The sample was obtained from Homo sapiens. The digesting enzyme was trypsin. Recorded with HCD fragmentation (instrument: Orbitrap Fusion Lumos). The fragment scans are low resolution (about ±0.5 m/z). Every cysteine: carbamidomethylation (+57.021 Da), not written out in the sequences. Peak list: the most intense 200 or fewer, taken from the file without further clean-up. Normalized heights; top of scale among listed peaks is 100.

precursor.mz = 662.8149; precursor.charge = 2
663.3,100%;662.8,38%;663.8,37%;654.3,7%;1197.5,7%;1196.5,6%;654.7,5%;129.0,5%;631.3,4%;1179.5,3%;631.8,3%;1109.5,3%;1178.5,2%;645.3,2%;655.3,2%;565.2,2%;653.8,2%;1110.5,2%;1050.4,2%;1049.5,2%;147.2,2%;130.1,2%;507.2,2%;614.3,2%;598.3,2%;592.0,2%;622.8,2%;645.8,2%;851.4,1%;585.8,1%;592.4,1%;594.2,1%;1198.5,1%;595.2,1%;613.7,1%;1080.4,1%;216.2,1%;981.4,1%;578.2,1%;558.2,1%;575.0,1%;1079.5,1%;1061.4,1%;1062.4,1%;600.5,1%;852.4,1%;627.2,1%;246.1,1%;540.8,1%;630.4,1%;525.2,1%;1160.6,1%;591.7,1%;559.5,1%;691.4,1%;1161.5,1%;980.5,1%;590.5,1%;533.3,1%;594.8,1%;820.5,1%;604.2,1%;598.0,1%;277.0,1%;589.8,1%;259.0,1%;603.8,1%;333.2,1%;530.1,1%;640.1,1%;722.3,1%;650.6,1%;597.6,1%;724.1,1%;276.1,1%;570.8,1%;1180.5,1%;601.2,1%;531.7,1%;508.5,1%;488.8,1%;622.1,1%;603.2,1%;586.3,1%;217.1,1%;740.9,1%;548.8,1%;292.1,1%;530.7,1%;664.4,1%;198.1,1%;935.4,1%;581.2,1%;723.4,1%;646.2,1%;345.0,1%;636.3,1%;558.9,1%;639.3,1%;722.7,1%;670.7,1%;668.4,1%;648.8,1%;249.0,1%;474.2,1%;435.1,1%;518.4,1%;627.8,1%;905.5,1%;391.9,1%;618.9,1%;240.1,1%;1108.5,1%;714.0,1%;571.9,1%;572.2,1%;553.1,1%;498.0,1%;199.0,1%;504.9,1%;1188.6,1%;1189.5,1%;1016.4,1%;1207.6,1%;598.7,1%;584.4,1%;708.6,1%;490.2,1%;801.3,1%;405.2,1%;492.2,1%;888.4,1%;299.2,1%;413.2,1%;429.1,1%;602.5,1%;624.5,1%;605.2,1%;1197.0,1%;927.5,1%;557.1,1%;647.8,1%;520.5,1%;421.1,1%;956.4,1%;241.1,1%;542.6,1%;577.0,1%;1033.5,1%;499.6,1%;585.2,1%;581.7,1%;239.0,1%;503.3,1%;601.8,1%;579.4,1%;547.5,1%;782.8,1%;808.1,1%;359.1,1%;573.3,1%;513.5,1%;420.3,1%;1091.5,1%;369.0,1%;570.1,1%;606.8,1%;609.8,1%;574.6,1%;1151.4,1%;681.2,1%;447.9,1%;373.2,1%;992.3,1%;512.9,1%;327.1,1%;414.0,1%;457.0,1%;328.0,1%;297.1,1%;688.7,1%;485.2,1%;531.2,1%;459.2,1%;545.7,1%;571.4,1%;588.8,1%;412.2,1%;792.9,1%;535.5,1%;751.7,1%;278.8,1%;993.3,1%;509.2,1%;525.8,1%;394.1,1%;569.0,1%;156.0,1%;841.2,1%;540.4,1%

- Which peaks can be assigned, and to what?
  y(1) +K at 147.2, y(2) +V at 246.1, y(3) +S at 333.2, y(4) +S at 420.3, y(5) +S at 507.2, y(6) +S at 594.2, y(7) +Q at 722.3, y(8) +E at 851.4, y(9) +E at 980.5, y(10) +E at 1109.5, y(11) +S at 1196.5, b(2) +KS at 216.2, b(3) +E at 345.0, b(4) +E at 474.2, b(5) +E at 603.2, b(9) at 992.3, b(10) +S at 1079.5, b(11) +V at 1178.5, y(1)-H2O at 129.0, y(5)-NH3 at 490.2, y(10)-H2O at 1091.5, b(2)-H2O at 198.1, b(3)-H2O at 327.1, b(5)-NH3 at 586.3, b(7)-NH3 at 801.3, b(10)-H2O at 1061.4, p-H2O++ at 653.8, p-NH3++ at 654.7, y(10) iso1 at 1110.5

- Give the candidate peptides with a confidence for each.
  KSEEEQSSSSVK
Confidence: 99%

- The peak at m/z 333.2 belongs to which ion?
  Assignment for m/z 333.2: y(3), i.e. the last 3 residues (SVK), charge 1+.

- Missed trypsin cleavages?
  Yes: after K1 (1 in all).